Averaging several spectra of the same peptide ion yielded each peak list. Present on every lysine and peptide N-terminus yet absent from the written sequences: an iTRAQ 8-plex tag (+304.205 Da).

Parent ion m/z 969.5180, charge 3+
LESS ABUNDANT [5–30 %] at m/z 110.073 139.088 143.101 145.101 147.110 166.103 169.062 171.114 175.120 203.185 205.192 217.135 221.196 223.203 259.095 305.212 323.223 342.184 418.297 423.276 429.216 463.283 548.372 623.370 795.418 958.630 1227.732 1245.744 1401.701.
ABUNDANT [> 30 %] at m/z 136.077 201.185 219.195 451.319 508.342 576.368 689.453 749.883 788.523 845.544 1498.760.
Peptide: GTLLVGLEGTYPPFSFQGDDGK (99%)
Modifications: only the fixed ones | Formula: C119[13C]14H204N30[15N]2O40 | Share of listed intensity explained: 67% | Protein: L-cystine-binding protein TcyJ (tcyJ, P0AEM9) | Order not shown by the fragments: G1-T2, E8-T10, P13-Q17, G18-D19
Peak identities: 136.077 [imm(Y)], 171.114 [internal-GL], 305.212 [whole tag], 342.184 [internal-PPF], 429.216 [internal-PPFS], 451.319 [y1], 463.283 [b2], 508.342 [y2], 548.372 [a3], 576.368 [b3], 623.370 [y3], 689.453 [b4], 749.883 [y11(2+)], 788.523 [b5], 795.418 [y5], 845.544 [b6], 958.630 [b7], 1227.732 [b10-H2O], 1245.744 [b10], 1401.701 [y10], 1498.760 [y11]

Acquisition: In terms of species, the sample is from Escherichia coli. The experiment used HCD for fragmentation.